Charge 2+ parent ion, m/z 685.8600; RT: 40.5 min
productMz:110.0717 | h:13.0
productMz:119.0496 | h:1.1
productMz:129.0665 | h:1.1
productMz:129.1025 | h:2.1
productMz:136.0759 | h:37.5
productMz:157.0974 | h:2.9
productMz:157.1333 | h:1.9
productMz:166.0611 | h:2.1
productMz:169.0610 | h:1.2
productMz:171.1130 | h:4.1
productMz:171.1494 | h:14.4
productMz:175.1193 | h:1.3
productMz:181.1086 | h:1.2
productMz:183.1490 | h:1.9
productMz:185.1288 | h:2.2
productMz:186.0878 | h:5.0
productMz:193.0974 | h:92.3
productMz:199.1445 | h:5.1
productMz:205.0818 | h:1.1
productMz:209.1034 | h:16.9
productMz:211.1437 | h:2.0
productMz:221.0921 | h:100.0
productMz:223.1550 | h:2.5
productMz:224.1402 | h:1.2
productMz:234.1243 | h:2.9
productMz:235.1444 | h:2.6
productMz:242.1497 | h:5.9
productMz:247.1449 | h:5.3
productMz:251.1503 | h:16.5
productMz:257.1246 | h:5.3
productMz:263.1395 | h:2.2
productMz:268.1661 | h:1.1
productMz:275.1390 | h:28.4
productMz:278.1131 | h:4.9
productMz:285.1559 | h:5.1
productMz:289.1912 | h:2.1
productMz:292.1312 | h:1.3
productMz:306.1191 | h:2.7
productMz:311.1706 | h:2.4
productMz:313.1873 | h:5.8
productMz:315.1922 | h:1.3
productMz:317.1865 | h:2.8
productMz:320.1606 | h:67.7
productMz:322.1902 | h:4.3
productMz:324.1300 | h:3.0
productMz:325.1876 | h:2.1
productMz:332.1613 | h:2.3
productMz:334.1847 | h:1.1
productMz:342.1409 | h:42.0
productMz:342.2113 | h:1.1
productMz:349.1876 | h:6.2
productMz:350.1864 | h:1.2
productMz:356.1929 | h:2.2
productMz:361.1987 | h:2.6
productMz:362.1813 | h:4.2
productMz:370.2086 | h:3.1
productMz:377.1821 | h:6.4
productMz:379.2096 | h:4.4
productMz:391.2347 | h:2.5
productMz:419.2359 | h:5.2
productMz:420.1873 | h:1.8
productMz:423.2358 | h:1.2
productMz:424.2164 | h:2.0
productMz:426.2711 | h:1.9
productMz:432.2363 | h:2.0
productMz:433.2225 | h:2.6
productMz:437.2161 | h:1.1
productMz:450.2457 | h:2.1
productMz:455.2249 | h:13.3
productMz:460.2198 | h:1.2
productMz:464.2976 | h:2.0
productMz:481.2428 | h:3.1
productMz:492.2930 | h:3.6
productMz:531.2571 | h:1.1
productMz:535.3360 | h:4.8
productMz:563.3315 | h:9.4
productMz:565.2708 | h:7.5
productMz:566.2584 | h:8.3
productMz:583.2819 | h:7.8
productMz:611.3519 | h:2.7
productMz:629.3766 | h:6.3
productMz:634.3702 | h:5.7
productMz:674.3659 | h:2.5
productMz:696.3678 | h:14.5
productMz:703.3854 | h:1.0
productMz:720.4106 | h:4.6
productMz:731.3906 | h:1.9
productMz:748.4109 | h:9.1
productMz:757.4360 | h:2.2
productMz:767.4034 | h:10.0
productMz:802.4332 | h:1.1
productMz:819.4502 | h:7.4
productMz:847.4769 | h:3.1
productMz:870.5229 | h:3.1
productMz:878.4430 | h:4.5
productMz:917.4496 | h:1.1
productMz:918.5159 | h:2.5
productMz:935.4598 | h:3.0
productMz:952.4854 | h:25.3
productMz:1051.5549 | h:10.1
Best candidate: GYVVGQALQLHAD (0.99)
Modifications: none
Formula: C61H95N17O19
Calculated mass: 1369.6990 Da
Error: +4.7 ppm
Explained intensity: 75%
Bonds covered: 9 of 12
Protein match: Arrestin domain-containing protein 1 (ARRDC1, Q8N5I2)
Position in protein: 176-188
Protein's organism: Homo sapiens
Neutral mass: 1369.705 Da
Fragment ions:
* 221.0921 = b2
* 193.0974 = a2
* 320.1606 = b3
* 342.1409 = y3
* 136.0759 = Imm-Y
* 952.4854 = y9
* 209.1034 = internal HA
* 251.1503 = internal LH
* 696.3678 = y6
* 171.1494 = internal VV-CO
* 455.2249 = y4
* 110.0717 = Imm-H
* 1051.5549 = y10
* 767.4034 = y7
* 566.2584 = y5-NH3
* 583.2819 = y5
* 565.2708 = y5-H2O
* 242.1497 = internal LQ
* 313.1873 = internal QAL
* 257.1246 = internal GQA
* 199.1445 = internal VV
* 285.1559 = internal VGQ
* 186.0878 = internal GQ
* 878.4430 = y8-NH3
* 379.2096 = internal QLH
* 322.1902 = internal LHA
* 492.2930 = internal LQLH
* 370.2086 = internal GQAL
* 324.1300 = y3-H2O
* 935.4598 = y9-NH3
* 157.0974 = internal VG
* 235.1444 = internal YV-CO
* 223.1550 = internal LH-CO
* 356.1929 = internal VGQA
* 185.1288 = internal AL
* 263.1395 = internal YV
* 450.2457 = internal QLHA
* 129.1025 = internal VG-CO
* 426.2711 = internal ALQL
* 157.1333 = internal AL-CO
* 181.1086 = internal HA-CO
* 437.2161 = y4-H2O
* 205.0818 = y2

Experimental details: The sample was prepared from Homo sapiens. Fragmentation type: HCD.